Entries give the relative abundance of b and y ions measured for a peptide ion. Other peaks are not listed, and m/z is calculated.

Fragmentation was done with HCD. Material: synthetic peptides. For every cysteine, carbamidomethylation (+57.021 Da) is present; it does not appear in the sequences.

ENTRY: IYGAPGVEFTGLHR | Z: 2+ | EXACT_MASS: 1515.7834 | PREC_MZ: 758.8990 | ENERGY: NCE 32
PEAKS
• 175.119 → 0.08 y1
• 277.155 → 0.18 b2
• 312.178 → 0.04 y2
• 334.176 → 0.64 b3
• 405.213 → 0.06 b4
• 425.262 → 0.01 y3
• 430.225 → 0.01 y7++
• 479.759 → 0.02 y8++
• 482.283 → 0.06 y4
• 502.266 → 0.01 b5
• 508.270 → 0.02 y9++
• 556.796 → 0.66 y10++
• 583.331 → 0.09 y5
• 592.315 → 0.04 y11++
• 620.825 → 0.02 y12++
• 658.356 → 0.01 b7
• 702.357 → 0.03 y13++
• 730.399 → 0.17 y6
• 859.442 → 0.24 y7
• 958.510 → 0.06 y8
• 1015.532 → 0.16 y9
• 1112.585 → 1.00 y10
• 1183.622 → 0.02 y11
• 1240.643 → 0.24 y12
• 1403.707 → 0.03 y13
END

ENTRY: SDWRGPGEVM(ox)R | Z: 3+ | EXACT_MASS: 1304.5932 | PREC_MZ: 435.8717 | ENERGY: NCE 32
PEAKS
• 175.119 → 0.27 y1
• 203.066 → 0.28 b2
• 211.115 → 0.03 y3++
• 273.127 → 0.02 b4++
• 301.638 → 0.02 b5++
• 322.154 → 0.12 y2
• 350.164 → 0.01 b6++
• 352.673 → 0.03 y6++
• 381.184 → 0.02 y7++
• 421.223 → 0.18 y3
• 459.235 → 0.20 y8++
• 545.247 → 0.09 b4
• 550.265 → 0.07 y4
• 552.274 → 1.00 y9++
• 566.248 → 0.01 b10++
• 602.268 → 0.17 b5
• 607.287 → 0.17 y5
• 609.788 → 0.23 y10++
• 704.340 → 0.03 y6
• 756.342 → 0.05 b7
• 761.361 → 0.09 y7
• 885.385 → 0.04 b8
END

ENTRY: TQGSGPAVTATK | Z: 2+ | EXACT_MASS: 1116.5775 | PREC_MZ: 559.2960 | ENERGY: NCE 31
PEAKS
• 147.113 → 0.03 y1
• 230.114 → 0.48 b2
• 248.160 → 0.05 y2
• 287.135 → 0.08 b3
• 319.198 → 0.05 y3
• 344.205 → 0.04 y7++
• 372.716 → 0.01 y8++
• 374.167 → 0.02 b4
• 416.232 → 0.01 y9++
• 420.245 → 0.20 y4
• 431.188 → 0.01 b5
• 508.772 → 0.02 y11++
• 519.314 → 0.06 y5
• 590.351 → 0.02 y6
• 599.278 → 0.01 b7
• 687.404 → 0.15 y7
• 698.347 → 0.01 b8
• 744.425 → 0.18 y8
• 799.394 → 0.01 b9
• 831.457 → 0.13 y9
• 888.479 → 1.00 y10
• 1016.537 → 0.01 y11
END

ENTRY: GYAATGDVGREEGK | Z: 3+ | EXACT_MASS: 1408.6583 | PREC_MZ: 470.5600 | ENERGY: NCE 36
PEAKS
• 147.113 → 0.23 y1
• 204.134 → 0.54 y2
• 221.092 → 1.00 b2
• 292.129 → 0.30 b3
• 333.177 → 0.08 y3
• 338.175 → 0.02 y6++
• 363.166 → 0.02 b4
• 387.709 → 0.43 y7++
• 445.222 → 0.12 y8++
• 462.219 → 0.06 y4
• 473.733 → 0.41 y9++
• 474.730 → 0.04 b10++
• 524.257 → 0.77 y10++
• 559.775 → 0.30 y11++
• 595.294 → 0.18 y12++
• 675.342 → 0.86 y6
• 774.410 → 0.94 y7
• 889.437 → 0.35 y8
• 946.459 → 0.93 y9
• 948.453 → 0.07 b10
• 1047.506 → 0.37 y10
• 1118.544 → 0.03 y11
END

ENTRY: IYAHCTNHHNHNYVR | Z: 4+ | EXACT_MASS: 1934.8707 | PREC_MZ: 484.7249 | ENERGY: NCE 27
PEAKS
• 175.119 → 0.04 y1
• 274.187 → 0.01 y2
• 277.155 → 0.08 b2
• 344.680 → 0.03 y5++
• 359.509 → 0.01 y8+++
• 401.701 → 0.03 y6++
• 437.251 → 0.04 y3
• 462.535 → 0.01 b11+++
• 470.231 → 0.10 y7++
• 484.550 → 0.06 y11+++
• 500.550 → 0.04 b12+++
• 530.236 → 0.43 y12+++
• 538.760 → 0.04 y8++
• 551.294 → 0.05 y4
• 553.915 → 0.78 y13+++
• 554.904 → 0.02 b13+++
• 595.782 → 0.01 y9++
• 608.269 → 1.00 y14+++
• 624.770 → 0.01 b10++
• 646.306 → 0.04 y10++
• 688.353 → 0.03 y5
• 693.299 → 0.01 b11++
• 726.321 → 0.27 y11++
• 794.850 → 0.05 y12++
• 802.395 → 0.04 y6
END

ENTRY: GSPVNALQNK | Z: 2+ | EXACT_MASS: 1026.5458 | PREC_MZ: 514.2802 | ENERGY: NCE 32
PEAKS
• 145.061 → 0.08 b2
• 147.113 → 0.04 y1
• 242.114 → 0.05 b3
• 261.156 → 0.16 y2
• 341.182 → 0.02 b4
• 389.214 → 0.12 y3
• 393.727 → 0.01 y7++
• 442.253 → 1.00 y8++
• 485.769 → 0.02 y9++
• 502.298 → 0.17 y4
• 526.262 → 0.01 b6
• 573.336 → 0.19 y5
• 687.378 → 0.97 y6
• 786.447 → 0.33 y7
• 883.500 → 0.24 y8
END